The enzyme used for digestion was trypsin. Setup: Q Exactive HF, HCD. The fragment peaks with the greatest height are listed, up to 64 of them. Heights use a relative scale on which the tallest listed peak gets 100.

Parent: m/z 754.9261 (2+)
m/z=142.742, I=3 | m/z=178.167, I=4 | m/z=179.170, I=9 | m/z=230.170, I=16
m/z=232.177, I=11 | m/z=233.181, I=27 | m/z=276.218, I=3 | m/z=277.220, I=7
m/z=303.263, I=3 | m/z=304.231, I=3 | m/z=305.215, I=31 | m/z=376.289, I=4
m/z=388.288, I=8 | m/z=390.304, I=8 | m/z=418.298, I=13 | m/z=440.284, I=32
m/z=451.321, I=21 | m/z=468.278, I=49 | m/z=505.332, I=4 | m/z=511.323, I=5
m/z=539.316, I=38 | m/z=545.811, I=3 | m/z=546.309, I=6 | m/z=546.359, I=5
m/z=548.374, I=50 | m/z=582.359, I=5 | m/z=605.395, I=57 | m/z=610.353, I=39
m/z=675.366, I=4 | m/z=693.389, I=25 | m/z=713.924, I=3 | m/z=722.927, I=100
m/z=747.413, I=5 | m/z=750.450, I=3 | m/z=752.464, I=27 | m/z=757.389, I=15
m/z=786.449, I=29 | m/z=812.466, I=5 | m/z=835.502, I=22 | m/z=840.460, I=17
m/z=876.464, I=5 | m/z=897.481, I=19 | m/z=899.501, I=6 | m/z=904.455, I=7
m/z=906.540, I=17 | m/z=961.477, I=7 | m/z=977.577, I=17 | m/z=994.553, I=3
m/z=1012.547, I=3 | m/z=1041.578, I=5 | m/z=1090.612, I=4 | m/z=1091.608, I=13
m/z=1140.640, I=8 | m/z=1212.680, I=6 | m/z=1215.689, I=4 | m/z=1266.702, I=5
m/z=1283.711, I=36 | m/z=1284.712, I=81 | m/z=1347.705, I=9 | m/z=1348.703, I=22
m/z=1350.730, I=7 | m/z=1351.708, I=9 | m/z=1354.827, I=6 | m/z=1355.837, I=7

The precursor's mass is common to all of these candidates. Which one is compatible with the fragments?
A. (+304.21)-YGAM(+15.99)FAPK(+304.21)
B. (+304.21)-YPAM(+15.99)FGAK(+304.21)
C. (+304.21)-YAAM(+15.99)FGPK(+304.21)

C: (+304.21)-YAAM(+15.99)FGPK(+304.21).

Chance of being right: 0.99
Fragment ions: 305.215 cleaved tag | 440.284 a1 | 451.321 y1 | 468.278 b1 | 511.323 a2 | 539.316 b2 | 548.374 y2 | 582.359 a3 | 605.395 y3 | 610.353 b3 | 693.389 b4-CH4SO | 722.927 prec-CH4SO++ | 752.464 y4 | 757.389 b4 | 835.502 y5-CH4SO | 840.460 b5-CH4SO | 876.464 a5 | 897.481 b6-CH4SO | 899.501 y5 | 904.455 b5 | 906.540 y6-CH4SO | 961.477 b6 | 977.577 y7-CH4SO | 1041.578 y7